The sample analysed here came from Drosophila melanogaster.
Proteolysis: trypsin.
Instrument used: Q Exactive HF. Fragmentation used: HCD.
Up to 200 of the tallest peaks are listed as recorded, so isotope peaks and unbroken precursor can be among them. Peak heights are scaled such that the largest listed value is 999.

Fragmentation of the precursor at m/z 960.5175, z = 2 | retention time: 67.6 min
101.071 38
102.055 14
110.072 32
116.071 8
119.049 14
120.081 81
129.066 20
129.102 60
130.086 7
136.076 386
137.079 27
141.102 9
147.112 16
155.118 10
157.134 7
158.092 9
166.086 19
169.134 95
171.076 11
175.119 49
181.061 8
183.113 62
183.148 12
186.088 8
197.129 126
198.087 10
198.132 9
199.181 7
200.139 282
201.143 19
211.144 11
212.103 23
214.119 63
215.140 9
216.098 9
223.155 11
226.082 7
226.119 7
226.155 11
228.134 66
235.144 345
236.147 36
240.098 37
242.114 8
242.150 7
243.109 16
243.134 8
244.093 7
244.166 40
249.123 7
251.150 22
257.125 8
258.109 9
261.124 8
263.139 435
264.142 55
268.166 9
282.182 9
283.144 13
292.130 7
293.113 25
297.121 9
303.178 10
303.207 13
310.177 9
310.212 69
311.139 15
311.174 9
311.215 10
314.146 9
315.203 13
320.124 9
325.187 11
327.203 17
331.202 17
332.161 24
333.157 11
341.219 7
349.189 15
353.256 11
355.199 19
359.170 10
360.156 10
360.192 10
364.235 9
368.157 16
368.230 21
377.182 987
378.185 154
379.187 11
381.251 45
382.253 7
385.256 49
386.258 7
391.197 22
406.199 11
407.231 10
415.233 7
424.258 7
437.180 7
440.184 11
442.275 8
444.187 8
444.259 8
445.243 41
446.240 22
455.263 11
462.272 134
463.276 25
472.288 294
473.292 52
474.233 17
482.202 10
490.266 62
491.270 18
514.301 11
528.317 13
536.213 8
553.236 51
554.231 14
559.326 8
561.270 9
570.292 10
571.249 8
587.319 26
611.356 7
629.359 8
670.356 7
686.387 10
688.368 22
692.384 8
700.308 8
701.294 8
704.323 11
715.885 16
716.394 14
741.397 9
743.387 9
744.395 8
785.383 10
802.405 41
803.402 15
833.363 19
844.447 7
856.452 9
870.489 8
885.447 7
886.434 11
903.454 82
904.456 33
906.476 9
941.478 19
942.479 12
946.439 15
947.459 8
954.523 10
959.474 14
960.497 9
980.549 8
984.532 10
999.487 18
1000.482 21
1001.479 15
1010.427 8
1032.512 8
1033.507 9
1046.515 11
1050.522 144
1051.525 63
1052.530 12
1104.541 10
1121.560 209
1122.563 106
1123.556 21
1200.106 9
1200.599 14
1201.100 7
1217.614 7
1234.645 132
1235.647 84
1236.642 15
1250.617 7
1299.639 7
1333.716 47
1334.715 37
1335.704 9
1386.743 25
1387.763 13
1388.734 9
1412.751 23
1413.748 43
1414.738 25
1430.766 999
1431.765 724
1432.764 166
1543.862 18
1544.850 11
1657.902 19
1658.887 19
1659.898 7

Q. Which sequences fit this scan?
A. YVNIPVIAFTNTDSPLR
Match confidence: 99%

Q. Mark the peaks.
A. 175.119 = y(1) +R; 385.256 = y(3) +PL; 472.288 = y(4) +S; 688.368 = y(6) +TD; 802.405 = y(7) +N; 903.454 = y(8) +T; 1050.522 = y(9) +F; 1121.560 = y(10) +A; 1234.645 = y(11) +I; 1430.766 = y(13) +PV; 715.885 = y(13)++; 1543.862 = y(14) +I; 1657.902 = y(15) +N; 263.139 = b(2) +YV; 377.182 = b(3) +N; 490.266 = b(4) +I; 587.319 = b(5) +P; 686.387 = b(6) +V; 1333.716 = b(12); 158.092 = y(1)-NH3; 368.230 = y(3)-NH3; 455.263 = y(4)-NH3; 670.356 = y(6)-H2O; 785.383 = y(7)-NH3; 885.447 = y(8)-H2O; 886.434 = y(8)-NH3; 1032.512 = y(9)-H2O; 1104.541 = y(10)-NH3; 1217.614 = y(11)-NH3; 1412.751 = y(13)-H2O; 1413.748 = y(13)-NH3; 359.170 = b(3)-H2O; 360.156 = b(3)-NH3; 570.292 = b(5)-NH3; 235.144 = a(2); 349.189 = a(3); 462.272 = a(4); 559.326 = a(5); 169.134 = int. PV-CO; 183.148 = int. IP-CO; 197.129 = int. PV; 198.087 = int. TN-H2O; 200.139 = int. NI-CO; 211.144 = int. IP; 214.119 = int. VN; 216.098 = int. TN; 228.134 = int. NI; 249.123 = int. FT; 310.212 = int. IPV; 325.187 = int. NIP; 327.203 = int. VNI; 381.251 = int. PVIA; 424.258 = int. VNIP; 528.317 = int. PVIAF; 120.081 = imm F; 136.076 = imm Y; 137.079 = imm Y isotope; 198.132 = int. PV isotope; 201.143 = int. NI-CO isotope; 236.147 = a(2) isotope; 264.142 = b(2) isotope; 311.215 = int. IPV isotope; 378.185 = b(3) isotope; 379.187 = b(3) 2nd isotope; 382.253 = int. PVIA isotope; 386.258 = y(3) isotope; 463.276 = a(4) isotope; 473.292 = y(4) isotope; 491.270 = b(4) isotope; 803.402 = y(7) isotope; 904.456 = y(8) isotope; 1033.507 = y(9)-H2O isotope; 1051.525 = y(9) isotope; 1052.530 = y(9) 2nd isotope; 1122.563 = y(10) isotope; 1235.647 = y(11) isotope; 1236.642 = y(11) 2nd isotope; 1334.715 = b(12) isotope; 1431.765 = y(13) isotope; 1432.764 = y(13) 2nd isotope

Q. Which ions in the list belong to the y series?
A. y1, y3, y4, y6, y7, y8, y9, y10, y11, y13, y14 and y15.

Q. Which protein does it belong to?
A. Small ribosomal subunit protein uS2 (sta, P38979), residues 139 to 155; number of other genes with the same peptide: 1.

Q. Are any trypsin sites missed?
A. No.